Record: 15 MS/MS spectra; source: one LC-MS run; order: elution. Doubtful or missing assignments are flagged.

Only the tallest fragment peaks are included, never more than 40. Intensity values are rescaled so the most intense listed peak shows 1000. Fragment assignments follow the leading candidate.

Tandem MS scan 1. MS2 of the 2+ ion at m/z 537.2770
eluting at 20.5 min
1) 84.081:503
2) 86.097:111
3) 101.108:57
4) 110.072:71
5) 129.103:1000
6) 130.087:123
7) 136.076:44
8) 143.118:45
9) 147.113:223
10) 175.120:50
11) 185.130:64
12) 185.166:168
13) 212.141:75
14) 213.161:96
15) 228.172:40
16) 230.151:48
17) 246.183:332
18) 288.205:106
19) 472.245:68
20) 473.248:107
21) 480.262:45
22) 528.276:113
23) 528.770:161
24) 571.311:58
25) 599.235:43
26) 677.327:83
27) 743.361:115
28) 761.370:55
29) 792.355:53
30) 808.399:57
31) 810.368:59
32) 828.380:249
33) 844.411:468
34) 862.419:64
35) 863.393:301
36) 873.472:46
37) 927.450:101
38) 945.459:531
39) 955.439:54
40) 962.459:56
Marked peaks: 147.113 y1 | 246.183 y2 | 472.245 y4 | 571.311 y5 | 743.361 y7 | 844.411 y8 | 945.459 y9 | 230.151 b2 | 828.380 b8 | 927.450 b9 | 129.103 y1-H2O | 130.087 y1-NH3 | 228.172 y2-H2O | 212.141 b2-H2O | 810.368 b8-H2O | 101.108 a1 | 528.276 parent-H2O++ | 528.770 parent-NH3++ | 84.081 K-NH3 immonium
Potential peptides:
* KTTGDVED[Dehydrated]VK 60%
* KTTGDVE[Dehydrated]DVK 25%

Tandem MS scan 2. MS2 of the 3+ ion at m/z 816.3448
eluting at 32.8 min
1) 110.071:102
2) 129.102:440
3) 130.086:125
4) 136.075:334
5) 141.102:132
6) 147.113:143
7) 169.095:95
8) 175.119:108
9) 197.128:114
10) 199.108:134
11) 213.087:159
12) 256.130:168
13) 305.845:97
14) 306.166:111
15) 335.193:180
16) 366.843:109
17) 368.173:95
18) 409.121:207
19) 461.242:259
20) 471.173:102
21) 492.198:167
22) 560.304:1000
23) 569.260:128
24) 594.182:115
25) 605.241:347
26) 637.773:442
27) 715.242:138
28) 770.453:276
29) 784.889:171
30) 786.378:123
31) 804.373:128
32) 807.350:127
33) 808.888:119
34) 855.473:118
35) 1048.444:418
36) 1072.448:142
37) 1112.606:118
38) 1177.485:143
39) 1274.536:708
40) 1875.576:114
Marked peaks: 147.113 y1 | 335.193 y3 | 560.304 y5 | 804.373 y7 | 1048.444 y9 | 1177.485 y10 | 1274.536 y11 | 637.773 y11++ | 409.121 b3 | 605.241 b5 | 1072.448 b10 | 129.102 y1-H2O | 130.086 y1-NH3 | 807.350 y15-NH3++ | 197.128 internal PV | 199.108 internal TP | 213.087 internal PD | 256.130 internal PSA | 471.173 internal PEDE | 569.260 internal PDPSAT | 715.242 internal PEDEED
Potential peptides:
* C[Cysteinyl]VSPVPDPSATPEDEEDPQSTK 40%

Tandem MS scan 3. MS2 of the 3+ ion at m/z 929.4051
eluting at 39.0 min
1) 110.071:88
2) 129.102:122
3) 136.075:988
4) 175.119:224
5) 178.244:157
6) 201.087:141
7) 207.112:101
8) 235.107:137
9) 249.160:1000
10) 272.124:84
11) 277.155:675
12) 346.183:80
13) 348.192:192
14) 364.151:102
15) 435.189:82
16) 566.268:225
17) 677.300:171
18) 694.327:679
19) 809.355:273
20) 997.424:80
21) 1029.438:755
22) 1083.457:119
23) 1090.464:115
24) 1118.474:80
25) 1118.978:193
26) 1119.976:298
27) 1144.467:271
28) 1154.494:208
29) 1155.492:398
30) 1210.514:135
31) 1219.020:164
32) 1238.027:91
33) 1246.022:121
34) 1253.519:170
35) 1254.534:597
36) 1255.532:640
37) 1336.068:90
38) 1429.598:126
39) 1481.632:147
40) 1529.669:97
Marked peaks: 175.119 y1 | 346.183 y3 | 566.268 y5 | 694.327 y6 | 809.355 y7 | 1029.438 y9 | 1144.467 y10 | 1429.598 y13 | 1119.976 y19++ | 1155.492 y20++ | 1255.532 y22++ | 277.155 b2 | 348.192 b3 | 1529.669 b13 | 677.300 y6-NH3 | 249.160 a2 | 201.087 internal AE | 207.112 internal YA-CO | 235.107 internal YA | 272.124 internal AEA | 364.151 internal YAE | 435.189 internal YAEA | 136.075 Y immonium
Potential peptides:
* IYAEAGW[Trp->Kynurenin]NRYEGDLDGYDQGYGNR 80%

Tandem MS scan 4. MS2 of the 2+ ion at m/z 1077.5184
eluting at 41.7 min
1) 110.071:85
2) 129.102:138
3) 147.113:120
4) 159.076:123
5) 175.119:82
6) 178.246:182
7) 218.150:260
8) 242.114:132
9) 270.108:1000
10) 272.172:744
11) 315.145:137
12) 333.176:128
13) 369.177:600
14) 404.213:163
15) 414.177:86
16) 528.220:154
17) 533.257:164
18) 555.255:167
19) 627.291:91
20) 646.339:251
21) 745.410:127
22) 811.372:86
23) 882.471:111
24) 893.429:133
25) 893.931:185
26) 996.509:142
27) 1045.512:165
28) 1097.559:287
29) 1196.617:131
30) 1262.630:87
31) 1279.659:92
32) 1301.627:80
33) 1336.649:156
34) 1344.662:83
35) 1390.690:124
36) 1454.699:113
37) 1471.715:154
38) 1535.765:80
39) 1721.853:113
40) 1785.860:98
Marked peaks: 147.113 y1 | 218.150 y2 | 333.176 y3 | 404.213 y4 | 533.257 y5 | 646.339 y6 | 745.410 y7 | 882.471 y8 | 996.509 y9 | 1097.559 y10 | 1196.617 y11 | 1471.715 y13 | 1785.860 y15 | 893.429 y15++ | 270.108 b2 | 369.177 b3 | 555.255 b4 | 811.372 b6 | 129.102 y1-H2O | 1279.659 y12-CH4SO | 1454.699 y13-NH3 | 1721.853 y15-CH4SO | 242.114 a2 | 1045.512 parent-CH4SO++ | 315.145 internal WQ | 110.071 H immonium | 893.931 y15++ 13C
Potential peptides:
* [Delta:H(2)C(2)]-DQVWQQM[Oxidation]VTNHVLEADAK 90%
Cleavages seen: 16 of 17
Order not fixed by the main ion series: D1-Q2

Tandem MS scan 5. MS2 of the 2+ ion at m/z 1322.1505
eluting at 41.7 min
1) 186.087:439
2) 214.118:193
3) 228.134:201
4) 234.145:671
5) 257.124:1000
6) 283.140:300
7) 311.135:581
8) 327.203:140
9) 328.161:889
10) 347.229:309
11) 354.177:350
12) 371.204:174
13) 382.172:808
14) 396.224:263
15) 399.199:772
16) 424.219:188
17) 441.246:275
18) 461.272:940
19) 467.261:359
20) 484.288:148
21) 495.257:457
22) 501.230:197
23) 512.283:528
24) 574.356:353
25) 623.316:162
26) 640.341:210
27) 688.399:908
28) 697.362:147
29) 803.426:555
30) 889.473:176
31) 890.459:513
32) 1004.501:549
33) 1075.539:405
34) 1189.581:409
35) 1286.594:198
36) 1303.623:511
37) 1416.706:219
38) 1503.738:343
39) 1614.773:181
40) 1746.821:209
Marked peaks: 234.145 y2 | 347.229 y3 | 461.272 y4 | 574.356 y5 | 688.399 y6 | 803.426 y7 | 890.459 y8 | 1004.501 y9 | 1075.539 y10 | 1189.581 y11 | 1303.623 y12 | 1416.706 y13 | 1503.738 y14 | 1746.821 y16 | 186.087 b2 | 257.124 b3 | 328.161 b4 | 399.199 b5 | 512.283 b6 | 640.341 b7 | 697.362 b8 | 1286.594 y12-NH3 | 1614.773 y15-NH3 | 311.135 b4-NH3 | 382.172 b5-NH3 | 495.257 b6-NH3 | 623.316 b7-NH3 | 371.204 a5 | 484.288 a6 | 214.118 internal AAA | 228.134 internal LN | 327.203 internal AAAL
Potential peptides:
* ANAAALQGSLDQSLNNANSN[Deamidated]NINISK 85%
* ANAAALQGSLDQSLNNANSNN[Deamidated]INISK 10%
Molecular formula: C107H179N35O43
Cleavages seen: 21 of 25
Order not fixed by the main ion series: A1-N2, S9-L10, D11-Q12, S25-K26

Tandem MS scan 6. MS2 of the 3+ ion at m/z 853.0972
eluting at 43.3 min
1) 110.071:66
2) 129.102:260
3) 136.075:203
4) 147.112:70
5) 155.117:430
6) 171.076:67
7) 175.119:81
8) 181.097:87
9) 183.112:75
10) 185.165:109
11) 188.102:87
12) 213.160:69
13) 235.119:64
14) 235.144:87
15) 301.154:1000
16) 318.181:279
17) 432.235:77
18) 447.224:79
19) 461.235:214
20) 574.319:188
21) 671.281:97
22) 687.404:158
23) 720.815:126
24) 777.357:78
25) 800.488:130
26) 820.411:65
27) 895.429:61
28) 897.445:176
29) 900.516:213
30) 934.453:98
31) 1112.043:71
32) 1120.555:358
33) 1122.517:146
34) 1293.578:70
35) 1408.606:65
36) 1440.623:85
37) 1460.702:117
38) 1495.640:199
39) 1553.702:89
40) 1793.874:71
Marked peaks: 147.112 y1 | 461.235 y4 | 574.319 y5 | 687.404 y6 | 800.488 y7 | 1460.702 y13 | 1793.874 y16 | 897.445 y16++ | 1120.555 y20++ | 318.181 b2 | 129.102 y1-H2O | 1112.043 y20-NH3++ | 301.154 b2-NH3 | 185.165 internal VI-CO | 213.160 internal VI | 235.119 internal PH | 447.224 internal PTFT | 110.071 H immonium | 136.075 Y immonium
Potential peptides:
* [Delta:H(2)C(2)]-YKPTFTPHVDC[Carbamidomethyl]GDNVIIINAEK 25%

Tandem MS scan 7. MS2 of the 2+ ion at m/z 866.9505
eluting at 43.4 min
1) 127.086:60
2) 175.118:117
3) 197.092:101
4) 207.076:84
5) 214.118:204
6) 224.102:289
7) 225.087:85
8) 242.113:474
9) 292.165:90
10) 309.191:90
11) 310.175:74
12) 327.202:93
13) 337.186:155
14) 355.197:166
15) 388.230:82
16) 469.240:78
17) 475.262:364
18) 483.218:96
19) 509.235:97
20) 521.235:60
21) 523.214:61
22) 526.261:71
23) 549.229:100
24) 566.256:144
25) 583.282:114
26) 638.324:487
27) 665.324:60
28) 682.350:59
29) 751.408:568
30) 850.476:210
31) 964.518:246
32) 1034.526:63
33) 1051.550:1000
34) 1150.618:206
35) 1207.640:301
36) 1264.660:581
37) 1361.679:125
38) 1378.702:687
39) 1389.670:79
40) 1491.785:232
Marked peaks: 175.118 y1 | 388.230 y3 | 475.262 y4 | 638.324 y5 | 751.408 y6 | 850.476 y7 | 964.518 y8 | 1051.550 y9 | 1150.618 y10 | 1207.640 y11 | 1264.660 y12 | 1378.702 y13 | 1491.785 y14 | 242.113 b2 | 355.197 b3 | 469.240 b4 | 526.261 b5 | 583.282 b6 | 682.350 b7 | 1034.526 y9-NH3 | 1361.679 y13-NH3 | 224.102 b2-H2O | 225.087 b2-NH3 | 337.186 b3-H2O | 509.235 b5-NH3 | 566.256 b6-NH3 | 665.324 b7-NH3 | 127.086 a1 | 214.118 a2 | 327.202 a3
Potential peptides:
* [Delta:H(2)C(2)]-QSINGGVSNVLYSNVR 85%
Cleavages seen: 13 of 15
Order not fixed by the main ion series: Q1-S2, N14-V15

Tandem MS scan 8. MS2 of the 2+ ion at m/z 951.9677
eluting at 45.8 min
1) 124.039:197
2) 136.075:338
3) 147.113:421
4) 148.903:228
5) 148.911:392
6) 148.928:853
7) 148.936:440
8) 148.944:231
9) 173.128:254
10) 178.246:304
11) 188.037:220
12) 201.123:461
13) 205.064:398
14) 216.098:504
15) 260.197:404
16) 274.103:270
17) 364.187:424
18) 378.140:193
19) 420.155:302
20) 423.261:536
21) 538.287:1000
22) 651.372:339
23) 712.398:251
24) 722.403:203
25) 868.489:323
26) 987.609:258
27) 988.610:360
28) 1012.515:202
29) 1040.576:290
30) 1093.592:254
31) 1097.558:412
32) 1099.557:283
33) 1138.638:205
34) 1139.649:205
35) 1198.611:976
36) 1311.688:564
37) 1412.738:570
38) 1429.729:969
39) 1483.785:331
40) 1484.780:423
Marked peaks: 147.113 y1 | 260.197 y2 | 423.261 y3 | 538.287 y4 | 651.372 y5 | 722.403 y6 | 1097.558 y9 | 1198.611 y10 | 1311.688 y11 | 1412.738 y12 | 1483.785 y13 | 205.064 b2 | 420.155 b4 | 216.098 internal NT | 136.075 Y immonium | 1484.780 y13 13C
Potential peptides:
* GM[Oxidation]NTATLTFNNALN[Deamidated]YLK 99%
Molecular formula: C83H131N21O28S
Cleavages seen: 12 of 16
Order not fixed by the main ion series: G1-M2, N3-T4, F9-N11

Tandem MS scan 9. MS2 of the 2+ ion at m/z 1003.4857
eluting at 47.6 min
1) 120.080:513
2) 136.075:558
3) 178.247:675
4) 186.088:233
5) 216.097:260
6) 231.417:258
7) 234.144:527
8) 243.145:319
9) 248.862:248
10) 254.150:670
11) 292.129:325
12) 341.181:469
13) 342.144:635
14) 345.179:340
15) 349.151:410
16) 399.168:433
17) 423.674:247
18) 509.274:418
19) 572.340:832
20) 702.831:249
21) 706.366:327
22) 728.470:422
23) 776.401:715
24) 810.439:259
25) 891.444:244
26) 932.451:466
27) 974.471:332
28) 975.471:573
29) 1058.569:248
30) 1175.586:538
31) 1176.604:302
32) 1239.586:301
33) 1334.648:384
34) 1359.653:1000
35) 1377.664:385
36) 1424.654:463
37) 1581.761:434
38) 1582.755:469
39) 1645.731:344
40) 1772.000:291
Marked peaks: 234.144 y2 | 572.340 y5 | 932.451 y8 | 254.150 b2 | 341.181 b3 | 509.274 b5 | 975.471 b9 | 345.179 y3-NH3 | 1334.648 y12-CH4SO | 136.075 Y immonium
Potential peptides:
* [Delta:H(2)C(2)]-INSPAVGM[Oxidation]YVDNMPIQSK 40%

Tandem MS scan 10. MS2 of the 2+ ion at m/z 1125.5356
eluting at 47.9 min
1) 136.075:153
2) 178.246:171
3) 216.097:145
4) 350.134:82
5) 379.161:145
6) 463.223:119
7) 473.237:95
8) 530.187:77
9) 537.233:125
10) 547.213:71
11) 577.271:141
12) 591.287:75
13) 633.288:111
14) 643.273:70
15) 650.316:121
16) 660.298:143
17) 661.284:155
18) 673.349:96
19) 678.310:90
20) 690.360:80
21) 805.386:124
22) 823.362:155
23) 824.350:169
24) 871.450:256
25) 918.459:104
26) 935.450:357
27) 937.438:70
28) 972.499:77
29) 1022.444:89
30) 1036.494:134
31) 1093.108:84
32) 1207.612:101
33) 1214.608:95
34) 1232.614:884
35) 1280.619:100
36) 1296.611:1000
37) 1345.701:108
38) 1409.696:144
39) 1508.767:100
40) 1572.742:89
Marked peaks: 537.233 y5 | 650.316 y6 | 935.450 y9 | 1036.494 y10 | 1296.611 y12 | 1409.696 y13 | 216.097 b2 | 379.161 b3 | 678.310 b6 | 473.237 y5-CH4SO | 633.288 y6-NH3 | 673.349 y7-CH4SO | 871.450 y9-CH4SO | 972.499 y10-CH4SO | 1232.614 y12-CH4SO | 1345.701 y13-CH4SO | 1508.767 y14-CH4SO | 547.213 b5-H2O | 660.298 b6-H2O | 661.284 b6-NH3 | 823.362 b7-H2O | 824.350 b7-NH3 | 937.438 b8-NH3 | 350.134 internal YEG | 136.075 Y immonium
Potential peptides:
* TNYEGLYIP[Oxidation]FTPTSIM[Oxidation]DGAK 40%

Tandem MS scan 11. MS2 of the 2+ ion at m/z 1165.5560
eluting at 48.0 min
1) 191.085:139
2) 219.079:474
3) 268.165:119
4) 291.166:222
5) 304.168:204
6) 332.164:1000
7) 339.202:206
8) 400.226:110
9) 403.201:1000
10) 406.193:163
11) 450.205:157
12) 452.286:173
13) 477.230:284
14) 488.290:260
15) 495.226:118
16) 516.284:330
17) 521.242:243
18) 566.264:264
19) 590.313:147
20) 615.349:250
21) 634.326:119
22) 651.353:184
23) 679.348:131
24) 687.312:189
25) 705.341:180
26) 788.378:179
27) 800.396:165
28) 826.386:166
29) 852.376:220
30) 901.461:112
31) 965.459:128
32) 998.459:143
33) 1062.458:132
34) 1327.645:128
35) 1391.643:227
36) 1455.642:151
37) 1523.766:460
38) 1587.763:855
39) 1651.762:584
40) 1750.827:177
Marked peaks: 291.166 y3 | 406.193 y4 | 477.230 y5 | 590.313 y6 | 705.341 y7 | 1455.642 y13 | 1651.762 y15 | 826.386 y15++ | 219.079 b2 | 332.164 b3 | 403.201 b4 | 516.284 b5 | 679.348 b6 | 268.165 b3-CH4SO | 339.202 b4-CH4SO | 452.286 b5-CH4SO | 615.349 b6-CH4SO | 191.085 a2 | 304.168 a3 | 488.290 a5 | 651.353 a6
Potential peptides:
* M[Oxidation]ALALYPVSM[Dioxidation]QQIMDIADSGK 50%
* M[Oxidation]ALALYPVSMQQIM[Dioxidation]DIADSGK 40%

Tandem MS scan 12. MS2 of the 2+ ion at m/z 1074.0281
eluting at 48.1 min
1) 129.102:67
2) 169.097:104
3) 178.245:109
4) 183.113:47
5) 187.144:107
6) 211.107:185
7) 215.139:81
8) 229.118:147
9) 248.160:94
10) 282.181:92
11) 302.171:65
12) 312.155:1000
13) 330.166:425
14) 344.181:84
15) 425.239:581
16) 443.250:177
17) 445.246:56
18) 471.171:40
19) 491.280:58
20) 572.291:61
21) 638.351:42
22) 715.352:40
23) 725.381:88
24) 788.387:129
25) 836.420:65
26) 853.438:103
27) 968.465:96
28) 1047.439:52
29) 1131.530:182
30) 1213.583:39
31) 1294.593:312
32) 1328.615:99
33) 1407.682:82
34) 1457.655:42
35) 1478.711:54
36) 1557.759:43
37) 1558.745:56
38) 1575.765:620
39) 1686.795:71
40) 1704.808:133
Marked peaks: 248.160 y2 | 491.280 y4 | 638.351 y5 | 725.381 y6 | 853.438 y7 | 968.465 y8 | 1131.530 y9 | 1294.593 y10 | 1407.682 y11 | 1478.711 y12 | 1575.765 y13 | 788.387 y13++ | 1704.808 y14 | 229.118 b2 | 330.166 b3 | 443.250 b4 | 572.291 b5 | 129.102 y1-H2O | 836.420 y7-NH3 | 1557.759 y13-H2O | 1558.745 y13-NH3 | 1686.795 y14-H2O | 211.107 b2-H2O | 312.155 b3-H2O | 425.239 b4-H2O | 302.171 a3 | 169.097 internal PA | 187.144 internal TI-CO | 215.139 internal TI | 282.181 internal PAI | 344.181 internal TIE | 445.246 internal PAIY
Potential peptides:
* [Acetyl]-SVTIEPAIYYDQSFKDTK 90%
Molecular formula: C98H147N21O33
Cleavages seen: 14 of 17
Order not fixed by the main ion series: S1-V2, K15-D16, T17-K18

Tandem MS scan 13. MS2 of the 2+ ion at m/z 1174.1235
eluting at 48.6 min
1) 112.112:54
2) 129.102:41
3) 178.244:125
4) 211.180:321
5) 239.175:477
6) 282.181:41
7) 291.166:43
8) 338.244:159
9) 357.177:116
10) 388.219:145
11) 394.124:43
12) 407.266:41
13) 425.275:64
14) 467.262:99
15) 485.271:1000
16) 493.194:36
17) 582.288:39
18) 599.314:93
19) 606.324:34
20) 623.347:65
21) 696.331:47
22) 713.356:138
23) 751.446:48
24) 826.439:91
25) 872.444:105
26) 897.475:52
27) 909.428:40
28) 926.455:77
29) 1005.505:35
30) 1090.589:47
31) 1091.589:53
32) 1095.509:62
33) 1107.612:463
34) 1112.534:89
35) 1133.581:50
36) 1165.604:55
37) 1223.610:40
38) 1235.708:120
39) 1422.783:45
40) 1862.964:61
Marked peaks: 291.166 y3 | 388.219 y4 | 485.271 y5 | 599.314 y6 | 713.356 y7 | 826.439 y8 | 897.475 y9 | 1107.612 y11 | 1235.708 y12 | 1005.505 y19++ | 239.175 b2 | 338.244 b3 | 425.275 b4 | 926.455 b9 | 1112.534 b10 | 1862.964 b17 | 129.102 y1-H2O | 467.262 y5-H2O | 582.288 y6-NH3 | 696.331 y7-NH3 | 1090.589 y11-NH3 | 407.266 b4-H2O | 909.428 b9-NH3 | 1095.509 b10-NH3 | 1223.610 b11-NH3 | 211.180 a2 | 1165.604 parent-NH3++ | 282.181 internal PLA | 623.347 internal PLAINN | 1091.589 y11-NH3 13C
Potential peptides:
* [Delta:H(2)C(2)]-VLVSTDGNNWKPLAINNPPSGK 85%
Cleavages seen: 13 of 21
Order not fixed by the main ion series: V1-L2, T5-N9, P12-L13, S20-K22

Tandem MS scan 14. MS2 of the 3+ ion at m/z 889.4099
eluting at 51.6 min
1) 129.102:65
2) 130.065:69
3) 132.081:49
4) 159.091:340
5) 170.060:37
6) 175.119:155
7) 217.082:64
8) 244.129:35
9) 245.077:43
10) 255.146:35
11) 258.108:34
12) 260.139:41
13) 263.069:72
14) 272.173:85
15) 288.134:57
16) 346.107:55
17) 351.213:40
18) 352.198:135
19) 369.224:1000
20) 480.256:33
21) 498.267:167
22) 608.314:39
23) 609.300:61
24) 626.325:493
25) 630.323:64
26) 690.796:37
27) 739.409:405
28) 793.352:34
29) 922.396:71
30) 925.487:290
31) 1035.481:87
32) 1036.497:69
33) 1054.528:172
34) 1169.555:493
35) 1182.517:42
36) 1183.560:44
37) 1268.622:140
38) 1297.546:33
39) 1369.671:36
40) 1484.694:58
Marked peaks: 175.119 y1 | 272.173 y2 | 369.224 y3 | 498.267 y4 | 626.325 y5 | 739.409 y6 | 925.487 y7 | 1054.528 y8 | 1169.555 y9 | 1268.622 y10 | 1369.671 y11 | 1484.694 y12 | 288.134 b2 | 630.323 b5 | 793.352 b6 | 922.396 b7 | 1035.481 b8 | 1182.517 b9 | 1297.546 b10 | 255.146 y2-NH3 | 351.213 y3-H2O | 352.198 y3-NH3 | 480.256 y4-H2O | 608.314 y5-H2O | 609.300 y5-NH3 | 690.796 b11-H2O++ | 260.139 a2 | 217.082 internal TD | 244.129 internal DK | 245.077 internal DE | 258.108 internal QE | 263.069 internal M[Oxidation]D | 159.091 W immonium
Potential peptides:
* WTDKVM[Dioxidation]ELM[Oxidation]DTVDEWIQEPPR 90%
Molecular formula: C116H176N28O40S2
Cleavages seen: 17 of 20
Order not fixed by the main ion series: W1-T2, D3-V5

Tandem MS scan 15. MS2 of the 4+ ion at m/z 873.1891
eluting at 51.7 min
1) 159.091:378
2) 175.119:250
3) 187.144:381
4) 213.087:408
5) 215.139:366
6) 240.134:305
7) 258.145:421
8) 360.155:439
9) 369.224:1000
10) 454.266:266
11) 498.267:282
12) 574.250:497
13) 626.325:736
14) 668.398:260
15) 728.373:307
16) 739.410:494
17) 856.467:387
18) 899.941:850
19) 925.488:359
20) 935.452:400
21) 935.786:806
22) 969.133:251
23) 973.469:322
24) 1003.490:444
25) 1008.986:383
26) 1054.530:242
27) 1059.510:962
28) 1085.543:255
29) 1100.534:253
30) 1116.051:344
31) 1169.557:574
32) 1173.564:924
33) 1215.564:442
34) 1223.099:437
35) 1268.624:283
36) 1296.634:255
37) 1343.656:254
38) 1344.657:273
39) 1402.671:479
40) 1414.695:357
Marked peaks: 175.119 y1 | 728.373 y6 | 856.467 y7 | 1100.534 y9 | 1215.564 y10 | 1343.656 y11 | 1414.695 y12 | 973.469 y16++ | 1008.986 y17++ | 1059.510 y18++ | 1116.051 y19++ | 1173.564 y20++ | 1223.099 y21++ | 1296.634 y22++ | 1402.671 y24++ | 935.452 y24+++ | 969.133 y25+++ | 258.145 b3 | 899.941 y15-H2O++ | 240.134 b3-H2O | 454.266 b5-H2O | 668.398 b7-H2O | 187.144 internal TL-CO | 213.087 internal PD | 215.139 internal TL | 360.155 internal PDF | 574.250 internal PDFVD | 159.091 W immonium | 935.786 y24+++ 13C | 1344.657 y11 13C
Potential peptides:
* VGTLTLTPDFVDITAEW[Oxidation]SIAKDEDKTAAFYR 70%

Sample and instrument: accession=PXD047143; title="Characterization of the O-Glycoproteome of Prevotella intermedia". Origin (species): Prevotella intermedia ATCC 25611 = DSM 20706. The enzyme used for digestion was trypsin. These spectra were measured on Orbitrap Fusion Lumos.